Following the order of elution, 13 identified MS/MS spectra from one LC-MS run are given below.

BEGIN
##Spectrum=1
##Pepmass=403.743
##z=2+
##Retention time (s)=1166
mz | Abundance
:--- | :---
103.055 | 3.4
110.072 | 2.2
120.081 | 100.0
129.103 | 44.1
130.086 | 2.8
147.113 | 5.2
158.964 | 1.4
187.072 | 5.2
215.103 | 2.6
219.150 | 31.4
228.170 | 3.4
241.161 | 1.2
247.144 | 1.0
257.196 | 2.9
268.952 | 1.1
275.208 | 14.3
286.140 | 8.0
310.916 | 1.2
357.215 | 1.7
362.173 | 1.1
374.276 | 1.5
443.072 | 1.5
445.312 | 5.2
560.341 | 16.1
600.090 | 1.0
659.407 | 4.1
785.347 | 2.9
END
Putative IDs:
#1 FVDAVKK (confidence 99%)
Modifications: none; Explained intensity: 93%; Source protein: Uncharacterized protein (HMPREF9195_01512, A0AA87NTU1); Protein positions: 227-233; Precursor neutral mass: 805.471 Da
Explained peaks: 120.08: imm(F), 129.10: y1-H2O, 130.09: y1-NH3, 147.11: y1, 187.07: int. DA, 215.10: int. VD, 219.15: a2, 228.17: int. VK, 247.14: b2, 257.20: y2-H2O, 275.21: y2, 286.14: int. VDA, 362.17: b3, 374.28: y3, 445.31: y4, 560.34: y5, 659.41: y6

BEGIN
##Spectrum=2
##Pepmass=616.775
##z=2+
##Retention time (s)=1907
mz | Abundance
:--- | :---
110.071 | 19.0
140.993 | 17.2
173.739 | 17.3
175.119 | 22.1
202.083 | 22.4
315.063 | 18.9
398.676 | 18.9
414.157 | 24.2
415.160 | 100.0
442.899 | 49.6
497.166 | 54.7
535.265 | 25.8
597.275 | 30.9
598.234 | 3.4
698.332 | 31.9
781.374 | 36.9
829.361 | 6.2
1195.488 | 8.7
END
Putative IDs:
#1 NSSVM(+15.99)YC(+57.02)ISR (confidence 90%)
Modifications: oxidation on M5 and carbamidomethylation on C7; Explained intensity: 20%; Source protein: Lipoprotein (HMPREF9195_00111, A0AA87NTA4); Protein positions: 126-135; Precursor neutral mass: 1231.535 Da
Explained peaks: 175.12: y1, 202.08: b2, 535.27: y4, 698.33: y5

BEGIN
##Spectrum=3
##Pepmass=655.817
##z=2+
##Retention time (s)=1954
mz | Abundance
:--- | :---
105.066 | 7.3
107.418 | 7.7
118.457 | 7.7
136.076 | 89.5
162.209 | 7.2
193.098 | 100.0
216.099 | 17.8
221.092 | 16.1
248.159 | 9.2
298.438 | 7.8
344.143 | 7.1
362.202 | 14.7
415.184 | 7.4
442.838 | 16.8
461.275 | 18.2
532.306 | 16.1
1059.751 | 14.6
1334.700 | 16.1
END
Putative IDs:
#1 GYSQDDIAVNTK (confidence 90%)
Modifications: none; Explained intensity: 78%; Source protein: Alpha-2-macroglobulin domain-containing protein (HMPREF9195_01660, A0AA87NR55); Protein positions: 1626-1637; Precursor neutral mass: 1309.619 Da
Explained peaks: 136.08: imm(Y), 193.10: a2, 216.10: int. SQ, 221.09: b2, 248.16: y2, 344.14: int. DDI, 362.20: y3, 415.18: int. DDIA, 461.28: y4, 532.31: y5

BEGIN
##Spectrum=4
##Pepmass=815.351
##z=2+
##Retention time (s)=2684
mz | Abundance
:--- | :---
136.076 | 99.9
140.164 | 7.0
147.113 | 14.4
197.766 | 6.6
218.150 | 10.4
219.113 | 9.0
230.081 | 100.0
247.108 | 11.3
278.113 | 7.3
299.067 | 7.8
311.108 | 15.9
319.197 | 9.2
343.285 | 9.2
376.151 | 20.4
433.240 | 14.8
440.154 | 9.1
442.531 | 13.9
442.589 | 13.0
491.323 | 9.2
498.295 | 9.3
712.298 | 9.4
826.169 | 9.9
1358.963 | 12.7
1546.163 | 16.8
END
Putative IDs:
#1 YM(+15.99)EWSASYYNTAK (confidence 99%)
Modifications: oxidation on M2; Explained intensity: 46%; Source protein: 2',3'-cyclic-nucleotide 2'-phosphodiesterase/3'-nucleotidase (HMPREF9195_00555, A0AA87TFS9); Protein positions: 463-475; Precursor neutral mass: 1628.687 Da
Explained peaks: 136.08: imm(Y), 147.11: y1, 218.15: y2, 247.11: b2-CH4SO, 311.11: b2, 319.20: y3, 376.15: b3-CH4SO, 433.24: y4, 440.15: b3

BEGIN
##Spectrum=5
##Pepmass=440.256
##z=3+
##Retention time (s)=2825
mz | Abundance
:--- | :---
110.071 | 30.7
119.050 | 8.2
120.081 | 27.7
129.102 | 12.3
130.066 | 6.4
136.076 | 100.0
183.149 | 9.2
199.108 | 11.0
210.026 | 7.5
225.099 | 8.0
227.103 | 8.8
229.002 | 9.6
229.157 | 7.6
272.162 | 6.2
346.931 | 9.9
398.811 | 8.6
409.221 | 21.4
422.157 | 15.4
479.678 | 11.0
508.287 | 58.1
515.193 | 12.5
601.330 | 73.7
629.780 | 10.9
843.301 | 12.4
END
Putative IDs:
#1 HSALVPIPEISR (confidence 90%)
Modifications: none; Explained intensity: 41%; Source protein: Guanylate cyclase domain-containing protein (HMPREF9195_02277, A0AA87NST4); Protein positions: 231-242; Precursor neutral mass: 1317.746 Da
Explained peaks: 110.07: imm(H), 225.10: b2, 272.16: int. SAL, 409.22: b4, 508.29: b5, 601.33: y5

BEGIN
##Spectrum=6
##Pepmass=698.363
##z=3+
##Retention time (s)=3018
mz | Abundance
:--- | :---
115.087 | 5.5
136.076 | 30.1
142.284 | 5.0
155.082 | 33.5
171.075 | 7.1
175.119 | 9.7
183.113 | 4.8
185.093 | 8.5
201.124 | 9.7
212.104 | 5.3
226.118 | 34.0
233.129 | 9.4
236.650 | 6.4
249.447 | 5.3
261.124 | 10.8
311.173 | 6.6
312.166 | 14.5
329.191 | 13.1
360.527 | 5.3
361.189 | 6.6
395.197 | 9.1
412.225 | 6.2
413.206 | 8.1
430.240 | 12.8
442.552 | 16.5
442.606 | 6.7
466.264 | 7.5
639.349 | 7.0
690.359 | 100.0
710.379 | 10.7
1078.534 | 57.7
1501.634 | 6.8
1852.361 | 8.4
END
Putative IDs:
#1 QTVTVAGAVTSPGAYPYTPGR (confidence 90%)
Modifications: none; Explained intensity: 80%; Source protein: Soluble ligand binding domain-containing protein (HMPREF9195_00262, A0AA87NN48); Protein positions: 414-434; Precursor neutral mass: 2092.067 Da
Explained peaks: 136.08: imm(Y), 155.08: int. PG, 175.12: y1, 183.11: int. TV-H2O, 185.09: int. SP, 201.12: int. TV, 212.10: b2-H2O, 226.12: int. PGA, 233.13: int. YP-CO, 261.12: int. YP, 311.17: b3-H2O, 312.17: y3-NH3, 329.19: y3, 412.23: b4-H2O, 413.21: b4-NH3, 430.24: y4, 639.35: b7-H2O, 690.36: y6, 710.38: b8-H2O, 1078.53: y10

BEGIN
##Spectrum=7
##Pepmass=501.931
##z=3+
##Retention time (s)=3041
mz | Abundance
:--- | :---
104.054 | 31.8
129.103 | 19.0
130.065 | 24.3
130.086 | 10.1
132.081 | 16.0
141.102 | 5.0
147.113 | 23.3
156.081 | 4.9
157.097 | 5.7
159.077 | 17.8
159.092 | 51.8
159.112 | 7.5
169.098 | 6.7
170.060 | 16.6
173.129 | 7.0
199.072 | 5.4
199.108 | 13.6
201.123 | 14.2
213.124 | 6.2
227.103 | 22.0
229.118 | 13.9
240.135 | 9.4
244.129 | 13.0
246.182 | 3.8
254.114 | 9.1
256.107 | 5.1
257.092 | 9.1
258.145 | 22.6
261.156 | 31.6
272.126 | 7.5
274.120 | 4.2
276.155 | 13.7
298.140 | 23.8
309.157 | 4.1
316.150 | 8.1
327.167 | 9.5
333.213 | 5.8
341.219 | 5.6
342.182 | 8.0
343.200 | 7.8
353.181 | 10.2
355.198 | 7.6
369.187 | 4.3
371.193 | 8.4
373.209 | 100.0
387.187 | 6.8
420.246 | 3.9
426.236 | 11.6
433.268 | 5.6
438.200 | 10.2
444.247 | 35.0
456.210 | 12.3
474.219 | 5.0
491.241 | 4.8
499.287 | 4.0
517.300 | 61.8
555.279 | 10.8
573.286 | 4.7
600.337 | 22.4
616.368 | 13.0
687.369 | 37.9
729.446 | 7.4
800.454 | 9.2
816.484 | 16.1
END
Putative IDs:
#1 SAVESVMLSGVAPEK (confidence 99%)
Modifications: none; Explained intensity: 58%; Source protein: ABC transporter substrate-binding protein (HMPREF9195_00521, A0AA87NSU5); Protein positions: 402-416; Precursor neutral mass: 1502.771 Da
Explained peaks: 104.05: imm(M), 129.10: y1-H2O, 130.09: y1-NH3, 141.10: int. AP-CO, 147.11: y1, 157.10: int. GV, 159.08: b2, 169.10: int. AP, 173.13: int. LS-CO, 199.11: int. PE-CO, 201.12: int. LS, 227.10: int. PE, 229.12: int. VE, 240.14: b3-H2O, 244.13: int. SGV, 258.15: b3, 276.16: y2, 298.14: int. APE, 316.15: int. VES, 355.20: y3-H2O, 373.21: y3, 387.19: b4, 426.24: y4-H2O, 444.25: y4, 456.21: b5-H2O, 474.22: b5, 555.28: b6-H2O, 573.29: b6, 600.34: y6, 687.37: y7, 800.45: y8

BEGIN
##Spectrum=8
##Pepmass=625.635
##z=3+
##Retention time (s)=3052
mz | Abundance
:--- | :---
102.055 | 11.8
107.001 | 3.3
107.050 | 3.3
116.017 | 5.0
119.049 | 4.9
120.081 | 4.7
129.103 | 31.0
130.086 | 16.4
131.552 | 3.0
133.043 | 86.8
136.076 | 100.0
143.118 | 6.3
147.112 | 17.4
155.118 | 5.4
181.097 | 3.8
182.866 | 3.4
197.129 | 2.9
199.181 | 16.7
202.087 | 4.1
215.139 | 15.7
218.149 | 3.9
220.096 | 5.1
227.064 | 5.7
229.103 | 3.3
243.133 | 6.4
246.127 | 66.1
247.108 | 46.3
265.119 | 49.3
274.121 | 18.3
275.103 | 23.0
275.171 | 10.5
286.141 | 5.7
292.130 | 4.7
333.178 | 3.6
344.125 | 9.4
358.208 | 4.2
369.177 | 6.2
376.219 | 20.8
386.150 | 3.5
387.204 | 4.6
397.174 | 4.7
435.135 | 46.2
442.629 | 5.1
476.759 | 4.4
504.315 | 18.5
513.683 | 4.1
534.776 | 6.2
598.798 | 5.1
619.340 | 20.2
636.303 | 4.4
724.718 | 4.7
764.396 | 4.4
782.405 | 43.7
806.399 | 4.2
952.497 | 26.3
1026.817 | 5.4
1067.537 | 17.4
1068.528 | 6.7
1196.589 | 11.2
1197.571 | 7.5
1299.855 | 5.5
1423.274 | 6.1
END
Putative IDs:
#1 EYC(+57.02)LLEDGLYDKTGAK (confidence 99%)
Modifications: carbamidomethylation on C3; Explained intensity: 73%; Source protein: Lipoprotein (HMPREF9195_00934, A0AA87NRF3); Protein positions: 175-190; Precursor neutral mass: 1873.883 Da
Explained peaks: 102.06: a1, 129.10: y1-H2O, 130.09: y1-NH3, 133.04: imm(C(cam)), 136.08: imm(Y), 147.11: y1, 215.14: int. LE-CO, 218.15: y2, 243.13: int. LE, 246.13: int. C(+57.02)L-CO, 265.12: a2, 274.12: int. C(+57.02)L, 275.10: b2-H2O, 275.17: y3, 286.14: int. DGL, 358.21: y4-H2O, 376.22: y4, 387.20: int. C(+57.02)LL, 435.14: b3-H2O, 476.76: y9++, 504.32: y5, 598.80: y11++, 619.34: y6, 764.40: y7-H2O, 782.41: y7, 1067.54: y10, 1196.59: y11

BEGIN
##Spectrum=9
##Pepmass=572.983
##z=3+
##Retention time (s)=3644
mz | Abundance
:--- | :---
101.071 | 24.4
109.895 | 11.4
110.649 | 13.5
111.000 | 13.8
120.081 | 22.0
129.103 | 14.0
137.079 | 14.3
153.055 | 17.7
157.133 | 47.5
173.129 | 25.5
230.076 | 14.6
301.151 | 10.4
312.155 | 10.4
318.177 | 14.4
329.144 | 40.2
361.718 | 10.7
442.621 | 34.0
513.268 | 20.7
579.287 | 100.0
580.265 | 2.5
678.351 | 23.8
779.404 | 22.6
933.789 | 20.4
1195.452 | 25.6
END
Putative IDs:
#1 LAVNDVVQVTVFNNGK (confidence 90%)
Modifications: none; Explained intensity: 64%; Source protein: DNA-directed RNA polymerase subunit delta (HMPREF9195_01507, A0AA87NLR2); Protein positions: 232-247; Precursor neutral mass: 1715.927 Da
Explained peaks: 101.07: imm(Q), 120.08: imm(F), 129.10: y1-H2O, 157.13: a2, 230.08: int. ND, 301.15: y3-NH3, 318.18: y3, 329.14: int. VND, 513.27: b5, 579.29: y5, 678.35: y6, 779.40: y7

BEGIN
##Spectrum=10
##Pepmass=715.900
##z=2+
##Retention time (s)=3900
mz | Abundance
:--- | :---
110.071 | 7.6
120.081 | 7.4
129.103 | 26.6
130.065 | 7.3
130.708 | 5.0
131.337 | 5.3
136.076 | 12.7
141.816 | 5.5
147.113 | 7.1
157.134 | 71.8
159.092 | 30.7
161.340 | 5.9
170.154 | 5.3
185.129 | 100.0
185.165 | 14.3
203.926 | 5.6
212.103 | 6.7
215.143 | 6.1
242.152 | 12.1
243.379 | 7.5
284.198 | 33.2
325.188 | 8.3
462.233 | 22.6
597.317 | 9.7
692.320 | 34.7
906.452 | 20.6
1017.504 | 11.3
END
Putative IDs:
#1 ALVLQTITEWEK (confidence 99%)
Modifications: none; Explained intensity: 73%; Source protein: NfeD-like C-terminal domain-containing protein (HMPREF9195_01782, A0AA87NTF2); Protein positions: 99-110; Precursor neutral mass: 1429.785 Da
Explained peaks: 129.10: y1-H2O, 147.11: y1, 157.13: a2, 159.09: imm(W), 185.13: b2, 284.20: b3, 462.23: y3, 692.32: y5, 906.45: y7, 1017.50: y8-NH3

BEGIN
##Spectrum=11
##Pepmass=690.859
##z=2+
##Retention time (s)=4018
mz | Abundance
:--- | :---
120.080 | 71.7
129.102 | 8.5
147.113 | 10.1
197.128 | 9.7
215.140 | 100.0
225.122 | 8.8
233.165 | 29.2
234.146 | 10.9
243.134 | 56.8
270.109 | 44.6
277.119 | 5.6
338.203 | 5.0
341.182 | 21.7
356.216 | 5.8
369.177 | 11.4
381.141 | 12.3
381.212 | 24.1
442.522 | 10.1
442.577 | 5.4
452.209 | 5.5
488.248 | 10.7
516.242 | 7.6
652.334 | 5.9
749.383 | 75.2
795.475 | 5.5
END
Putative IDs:
#1 ELLFEPGDVFSK (confidence 99%)
Modifications: none; Explained intensity: 80%; Source protein: Outer membrane protein assembly factor BamA (HMPREF9195_01345, A0AA87NRY2); Protein positions: 378-389; Precursor neutral mass: 1379.703 Da
Explained peaks: 120.08: imm(F), 129.10: y1-H2O, 147.11: y1, 215.14: a2, 225.12: b2-H2O, 234.15: y2, 243.13: b2, 270.11: int. PGD, 277.12: int. FE, 338.20: b3-H2O, 356.22: b3, 369.18: int. PGDV, 381.21: y3, 516.24: int. PGDVF, 652.33: y6, 749.38: y7

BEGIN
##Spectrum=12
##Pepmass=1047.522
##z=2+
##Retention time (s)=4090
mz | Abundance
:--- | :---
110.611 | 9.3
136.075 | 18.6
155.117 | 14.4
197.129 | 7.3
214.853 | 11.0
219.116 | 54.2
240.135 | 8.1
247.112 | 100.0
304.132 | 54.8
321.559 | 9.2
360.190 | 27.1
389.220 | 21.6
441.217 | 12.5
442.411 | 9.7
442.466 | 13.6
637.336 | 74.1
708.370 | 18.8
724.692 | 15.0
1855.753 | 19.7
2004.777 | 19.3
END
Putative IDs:
#1 M(+15.99)VGIYGGISDTLYAPVYMK (confidence 90%)
Modifications: oxidation on M1; Explained intensity: 72%; Source protein: Outer membrane protein beta-barrel domain-containing protein (HMPREF9195_01351, A0AA87NQJ1); Protein positions: 176-194; Precursor neutral mass: 2093.029 Da
Explained peaks: 136.08: imm(Y), 197.13: int. PV, 219.12: a2, 240.14: b3-CH4SO, 247.11: b2, 304.13: b3, 360.19: int. PVY, 441.22: y3, 637.34: y5, 708.37: y6

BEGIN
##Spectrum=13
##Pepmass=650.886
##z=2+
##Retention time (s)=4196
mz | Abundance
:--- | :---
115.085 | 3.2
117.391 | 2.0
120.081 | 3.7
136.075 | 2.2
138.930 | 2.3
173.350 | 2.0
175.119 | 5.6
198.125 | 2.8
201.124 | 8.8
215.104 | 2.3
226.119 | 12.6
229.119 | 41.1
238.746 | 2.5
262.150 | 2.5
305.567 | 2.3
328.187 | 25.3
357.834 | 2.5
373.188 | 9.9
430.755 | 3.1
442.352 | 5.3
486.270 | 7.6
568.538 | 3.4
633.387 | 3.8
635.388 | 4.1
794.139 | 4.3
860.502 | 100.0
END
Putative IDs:
#1 IDVLPQFLISR (confidence 99%)
Modifications: none; Explained intensity: 87%; Source protein: Uncharacterized protein (HMPREF9195_00637, A0AA87NS27); Protein positions: 32-42; Precursor neutral mass: 1299.757 Da
Explained peaks: 120.08: imm(F), 175.12: y1, 198.13: int. PQ-CO, 201.12: a2, 215.10: int. DV, 226.12: int. PQ, 229.12: b2, 262.15: y2, 328.19: b3, 373.19: int. PQF, 430.76: y7++, 486.27: int. LPQF, 635.39: y5, 860.50: y7

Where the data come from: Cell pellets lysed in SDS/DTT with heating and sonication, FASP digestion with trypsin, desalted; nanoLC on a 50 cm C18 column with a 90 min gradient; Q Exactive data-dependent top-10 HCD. Sample details: material: cell pellet. Digestion protease: trypsin. Tandem mass spectra were obtained on Q Exactive.